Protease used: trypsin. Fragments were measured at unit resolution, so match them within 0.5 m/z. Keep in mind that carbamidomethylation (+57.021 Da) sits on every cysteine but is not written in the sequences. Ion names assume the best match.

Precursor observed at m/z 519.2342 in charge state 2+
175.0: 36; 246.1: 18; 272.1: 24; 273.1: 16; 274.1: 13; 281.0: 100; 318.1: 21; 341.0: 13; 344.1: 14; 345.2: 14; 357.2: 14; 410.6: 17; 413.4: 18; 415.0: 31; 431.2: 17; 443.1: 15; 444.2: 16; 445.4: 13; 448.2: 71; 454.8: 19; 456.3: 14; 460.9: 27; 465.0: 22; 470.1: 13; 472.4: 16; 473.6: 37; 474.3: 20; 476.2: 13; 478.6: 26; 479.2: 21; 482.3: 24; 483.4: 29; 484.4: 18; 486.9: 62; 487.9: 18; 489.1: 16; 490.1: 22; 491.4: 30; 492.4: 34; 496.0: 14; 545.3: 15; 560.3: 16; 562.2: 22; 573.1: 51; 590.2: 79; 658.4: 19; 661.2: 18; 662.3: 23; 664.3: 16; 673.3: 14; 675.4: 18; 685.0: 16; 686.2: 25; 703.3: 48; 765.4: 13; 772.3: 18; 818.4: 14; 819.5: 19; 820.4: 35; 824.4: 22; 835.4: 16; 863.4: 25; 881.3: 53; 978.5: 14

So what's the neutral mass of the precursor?
In daltons, 1036.454, from (m/z − 1.00728) × 2.

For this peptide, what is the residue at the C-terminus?
Residue: arginine (R).

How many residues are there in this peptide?
Number of residues: 8.

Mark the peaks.
175.0 (y1) | 448.2 (y3) | 664.3 (y5) | 824.4 (y6) | 881.3 (y7) | 590.2 (b5) | 703.3 (b6) | 863.4 (b7) | 318.1 (y2-17) | 431.2 (y3-17) | 357.2 (b3-17) | 443.1 (b4-18) | 835.4 (a7)

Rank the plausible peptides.
RGCSELCR
Confidence in the match: 0.99
Other possibilities: -

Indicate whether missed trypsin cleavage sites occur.
Yes; the enzyme missed 1, after R1.

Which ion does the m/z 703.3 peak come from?
mz=703.3; ion=b6; description=the first 6 residues (RGCSEL), charge 1+

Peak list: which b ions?
b5, b6 and b7.

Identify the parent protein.
Signal-induced proliferation-associated 1-like protein 2 (Sipa1l2, Q80TE4, Mus musculus), residues 1033 to 1040 (shared; other genes: 1).